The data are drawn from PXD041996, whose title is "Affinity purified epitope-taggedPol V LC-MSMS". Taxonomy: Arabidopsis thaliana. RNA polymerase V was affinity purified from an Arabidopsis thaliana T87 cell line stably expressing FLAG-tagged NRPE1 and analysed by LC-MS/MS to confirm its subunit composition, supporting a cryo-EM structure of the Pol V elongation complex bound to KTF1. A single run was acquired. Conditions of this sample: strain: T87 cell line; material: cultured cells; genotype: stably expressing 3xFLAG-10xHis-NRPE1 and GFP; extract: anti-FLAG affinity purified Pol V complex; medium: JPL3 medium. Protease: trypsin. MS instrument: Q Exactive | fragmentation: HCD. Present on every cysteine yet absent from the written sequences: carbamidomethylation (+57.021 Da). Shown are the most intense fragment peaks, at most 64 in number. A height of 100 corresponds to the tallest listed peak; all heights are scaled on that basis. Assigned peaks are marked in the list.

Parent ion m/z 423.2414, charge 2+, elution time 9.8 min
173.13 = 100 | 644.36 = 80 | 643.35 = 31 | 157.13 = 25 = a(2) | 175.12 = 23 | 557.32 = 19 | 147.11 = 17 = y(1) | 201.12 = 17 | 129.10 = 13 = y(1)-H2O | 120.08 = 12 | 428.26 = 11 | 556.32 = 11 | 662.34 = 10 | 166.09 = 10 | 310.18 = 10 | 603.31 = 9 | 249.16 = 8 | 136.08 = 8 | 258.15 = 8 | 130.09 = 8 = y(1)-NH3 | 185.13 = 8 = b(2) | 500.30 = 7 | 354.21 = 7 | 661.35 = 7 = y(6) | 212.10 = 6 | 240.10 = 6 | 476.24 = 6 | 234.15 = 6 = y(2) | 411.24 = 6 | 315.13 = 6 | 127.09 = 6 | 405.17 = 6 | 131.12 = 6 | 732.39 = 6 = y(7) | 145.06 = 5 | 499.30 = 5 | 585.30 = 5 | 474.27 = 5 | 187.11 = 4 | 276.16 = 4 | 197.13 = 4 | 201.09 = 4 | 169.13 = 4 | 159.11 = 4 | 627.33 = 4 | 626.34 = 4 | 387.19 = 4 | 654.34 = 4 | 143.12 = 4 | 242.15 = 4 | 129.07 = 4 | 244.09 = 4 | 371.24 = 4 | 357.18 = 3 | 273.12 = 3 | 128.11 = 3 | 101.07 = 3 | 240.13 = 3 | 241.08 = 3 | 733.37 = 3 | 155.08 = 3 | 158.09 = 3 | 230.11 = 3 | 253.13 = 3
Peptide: IAAENLSK
Estimated confidence: low, 50%
Alternative assignments: anything else [low, 50%]